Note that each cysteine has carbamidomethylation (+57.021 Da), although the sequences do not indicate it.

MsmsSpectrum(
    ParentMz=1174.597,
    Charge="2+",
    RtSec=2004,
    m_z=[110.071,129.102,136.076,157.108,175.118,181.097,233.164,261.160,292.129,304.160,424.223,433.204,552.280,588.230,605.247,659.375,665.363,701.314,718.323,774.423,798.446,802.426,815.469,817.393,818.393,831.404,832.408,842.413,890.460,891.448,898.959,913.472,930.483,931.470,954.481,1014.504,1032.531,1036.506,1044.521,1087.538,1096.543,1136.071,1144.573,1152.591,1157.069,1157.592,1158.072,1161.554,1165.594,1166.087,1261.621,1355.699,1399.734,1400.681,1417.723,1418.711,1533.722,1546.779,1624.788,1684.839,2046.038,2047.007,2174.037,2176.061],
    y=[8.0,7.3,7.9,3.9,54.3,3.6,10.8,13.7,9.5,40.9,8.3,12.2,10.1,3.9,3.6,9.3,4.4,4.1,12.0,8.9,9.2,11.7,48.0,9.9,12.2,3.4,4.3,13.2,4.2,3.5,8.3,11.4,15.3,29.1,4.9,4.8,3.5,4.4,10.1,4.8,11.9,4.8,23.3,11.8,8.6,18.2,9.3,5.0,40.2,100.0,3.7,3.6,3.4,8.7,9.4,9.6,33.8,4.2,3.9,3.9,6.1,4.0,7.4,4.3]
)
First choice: FLYQLHETEKEDLIREER - 0.99
Modified residues: none; Molecular formula: C104H162N28O34; Monoisotopic mass: 2347.1808 Da; Intensity explained: 73%; Measured neutral mass: 2347.179 Da
Assignments:
y1 +R	175.118
y2 +E	304.160
y3 +E	433.204
y6 +LIR	815.469
y7 +D	930.483
y11	1417.723
y12 +E	1546.779
y13²⁺ +H	842.413
y14²⁺ +L	898.959
y16²⁺ +YQ	1044.521
b2 +FL	261.160
b3 +Y	424.223
b4 +Q	552.280
b5 +L	665.363
b6 +H	802.426
b7 +E	931.470
b8 +T	1032.531
b9 +E	1161.554
b11 +KE	1418.711
b12 +D	1533.722
b17	2174.037
b17²⁺	1087.538
y1-H2O	157.108
y6-NH3	798.446
y11-H2O	1399.734
y14-NH3²⁺	890.460
y15-NH3²⁺	954.481
b8-H2O	1014.504
b11-H2O	1400.681
a2	233.164
a6	774.423
precursor-H2O²⁺	1165.594
precursor-NH3²⁺	1166.087
internal YQ	292.129
imm. H	110.071
imm. Y	136.076

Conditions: Taxon: Homo sapiens. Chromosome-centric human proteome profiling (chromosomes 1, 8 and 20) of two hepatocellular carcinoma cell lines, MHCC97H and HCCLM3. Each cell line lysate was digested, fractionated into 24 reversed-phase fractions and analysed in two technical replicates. Conditions of this sample: run type: fraction series; strain: HCCLM3; material: cells; health: hepatocellular carcinoma; method: Q Exactive, data-dependent LC-MS/MS. The fragments were produced by HCD.